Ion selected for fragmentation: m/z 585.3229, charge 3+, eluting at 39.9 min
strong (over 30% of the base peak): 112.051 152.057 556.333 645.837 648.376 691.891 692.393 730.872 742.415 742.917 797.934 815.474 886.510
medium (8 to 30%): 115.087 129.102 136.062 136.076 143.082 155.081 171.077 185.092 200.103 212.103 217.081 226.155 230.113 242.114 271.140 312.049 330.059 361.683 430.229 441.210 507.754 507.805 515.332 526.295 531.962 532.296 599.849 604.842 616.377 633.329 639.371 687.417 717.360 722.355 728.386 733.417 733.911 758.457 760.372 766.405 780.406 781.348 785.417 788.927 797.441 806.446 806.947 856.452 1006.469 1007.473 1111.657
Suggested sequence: AAQTSPSPKAGAATGRIVA, secure
Modifications: none
Chemical formula: C74H128N24O25
Share of listed intensity explained: 58%
Backbone bonds with an ion: 13 of 18
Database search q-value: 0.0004
Protein's organism: Homo sapiens
Peaks accounted for: 115.087 (a2) | 143.082 (b2) | 185.092 (int(SP)) | 200.103 (int(AQ)) | 212.103 (int(QT-H2O)) | 226.155 (int(PK)) | 230.113 (int(QT)) | 271.140 (b3) | 441.210 (b5-H2O) | 507.805 (y11²⁺) | 515.332 (y5) | 556.333 (y12²⁺) | 599.849 (y13²⁺) | 616.377 (y6) | 639.371 (y14-H2O²⁺) | 648.376 (y14²⁺) | 687.417 (y7) | 691.891 (y15²⁺) | 692.393 (y15²⁺+i) | 733.417 (y16-H2O²⁺) | 742.415 (y16²⁺) | 742.917 (y16²⁺+i) | 758.457 (y8) | 797.441 (y17-H2O²⁺) | 797.934 (y17-NH3²⁺) | 806.446 (y17²⁺) | 806.947 (y17²⁺+i) | 815.474 (y9) | 886.510 (y10) | 1111.657 (y12)

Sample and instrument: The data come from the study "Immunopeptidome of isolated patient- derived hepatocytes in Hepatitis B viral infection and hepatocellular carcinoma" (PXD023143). In terms of species, the sample is from Homo sapiens. Experimental condition: extract: HLA-I bound peptides (immunoprecipitation). Was there a digestion step? No, the peptides were measured without protease treatment. These are HCD spectra acquired on Orbitrap Fusion Lumos.